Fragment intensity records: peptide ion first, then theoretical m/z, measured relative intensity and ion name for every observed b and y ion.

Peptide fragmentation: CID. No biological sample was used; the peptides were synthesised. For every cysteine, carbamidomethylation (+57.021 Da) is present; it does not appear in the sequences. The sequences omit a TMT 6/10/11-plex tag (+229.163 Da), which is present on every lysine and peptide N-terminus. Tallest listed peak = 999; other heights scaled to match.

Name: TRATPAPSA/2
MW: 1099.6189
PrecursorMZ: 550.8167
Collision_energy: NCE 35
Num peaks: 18
177.09 70 y2
274.14 480 y3
331.22 70 b1
345.18 30 y4
378.73 60 b5++
385.71 20 y8++
414.25 370 b6++
442.23 120 y5
462.78 529 b7++
487.32 170 b2
506.29 999 b8++
543.28 70 y6
558.36 10 b3
614.31 50 y7
659.40 130 b4
770.42 10 y8
827.49 799 b6
924.55 10 b7

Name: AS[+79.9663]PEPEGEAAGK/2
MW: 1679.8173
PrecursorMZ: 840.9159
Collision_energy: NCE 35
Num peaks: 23
301.21 70 b1
376.28 80 y1
433.30 80 y2
468.21 170 b2
494.27 20 y8++
504.33 80 y3
565.26 10 b3
575.37 110 y4
607.32 20 y10++
690.82 10 y11++
694.30 400 b4
704.41 50 y5
761.44 350 y6
920.40 120 b6
977.42 20 b7
987.53 589 y8
1106.46 60 b8
1116.57 20 y9
1177.50 50 b9
1213.63 999 y10
1248.53 30 b10
1305.56 30 b11
1380.62 20 y11

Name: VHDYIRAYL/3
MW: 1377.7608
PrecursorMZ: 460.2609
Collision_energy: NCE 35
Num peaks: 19
132.10 10 y1
233.65 529 b2++
291.17 999 b3++
295.17 40 y2
329.24 340 b1
372.70 370 b4++
399.73 30 y6++
429.24 20 b5++
466.30 370 b2
507.29 100 b6++
522.30 310 y4
525.77 20 y8++
542.81 180 b7++
581.32 310 b3
624.34 629 b8++
635.39 679 y5
744.39 40 b4
798.45 370 y6
913.48 220 y7

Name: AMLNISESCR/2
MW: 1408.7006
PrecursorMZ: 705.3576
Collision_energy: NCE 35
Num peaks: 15
301.21 250 b1
422.18 624 y3
432.25 375 b2
545.33 375 b3
638.26 250 y5
659.37 999 b4
751.34 125 y6
772.46 500 b5
859.49 250 b6
865.38 375 y7
978.47 375 y8
988.53 624 b7
1075.57 250 b8
1109.51 500 y9
1235.60 250 b9

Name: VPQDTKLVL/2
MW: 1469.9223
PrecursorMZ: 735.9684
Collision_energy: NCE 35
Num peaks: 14
231.17 10 y2
329.24 370 b1
554.35 20 b3
564.34 70 b6++
571.85 130 y8++
620.89 240 b7++
669.38 350 b4
670.42 569 b8++
701.51 20 y4
770.42 10 b5
802.56 330 y5
917.59 40 y6
1045.65 20 y7
1142.70 999 y8

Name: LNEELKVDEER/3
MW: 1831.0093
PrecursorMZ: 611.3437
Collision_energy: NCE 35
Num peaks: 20
175.12 30 y1
304.16 250 y2
343.25 30 b1
433.20 210 y3
457.30 20 b2
502.78 20 y6++
548.23 20 y4
559.32 130 y7++
586.34 60 b3
593.37 160 b6++
623.85 50 y8++
642.90 110 b7++
647.30 20 y5
688.37 20 y9++
700.41 999 b8++
715.38 80 b4
745.39 50 y10++
764.93 779 b9++
828.47 50 b5
829.46 360 b10++

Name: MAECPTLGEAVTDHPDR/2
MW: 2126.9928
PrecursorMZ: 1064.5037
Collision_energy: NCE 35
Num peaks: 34
361.21 80 b1
387.20 80 y3
432.25 100 b2
524.26 949 y4
561.29 220 b3
639.28 10 y5
704.35 10 y13++
721.32 270 b4
740.33 70 y6
818.37 20 b5
839.40 30 y7
871.41 20 b14++
884.40 20 y16++
910.44 150 y8
919.42 100 b6
919.93 40 b15++
977.45 60 b16++
1032.51 240 b7
1039.48 40 y9
1089.53 50 b8
1096.50 190 y10
1209.59 60 y11
1218.57 180 b9
1289.61 110 b10
1310.63 20 y12
1388.68 140 b11
1407.69 270 y13
1489.72 40 b12
1567.72 170 y14
1604.75 999 b13
1696.76 50 y15
1741.81 50 b14
1767.80 80 y16
1953.89 150 b16

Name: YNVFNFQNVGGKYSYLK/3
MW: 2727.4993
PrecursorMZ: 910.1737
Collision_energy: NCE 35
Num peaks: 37
376.28 306 y1
393.23 102 b1
489.36 122 y2
507.28 245 b2
606.34 265 b3
630.39 102 y6++
652.42 122 y3
658.90 122 y7++
687.41 449 y8++
736.95 265 y9++
739.46 326 y4
753.41 999 b4
793.97 285 y10++
858.00 245 y11++
867.46 387 b5
902.52 245 y5
914.00 61 b12++
931.53 184 y12++
988.55 265 y13++
995.53 245 b13++
1014.52 143 b6
1039.05 163 b14++
1062.09 530 y14++
1111.62 163 y15++
1120.58 204 b15++
1142.58 122 b7
1168.64 489 y16++
1177.12 245 b16++
1256.63 122 b8
1259.78 41 y6
1316.80 61 y7
1355.69 122 b9
1373.82 245 y8
1412.72 41 b10
1469.74 41 b11
1472.89 41 y9
1586.93 41 y10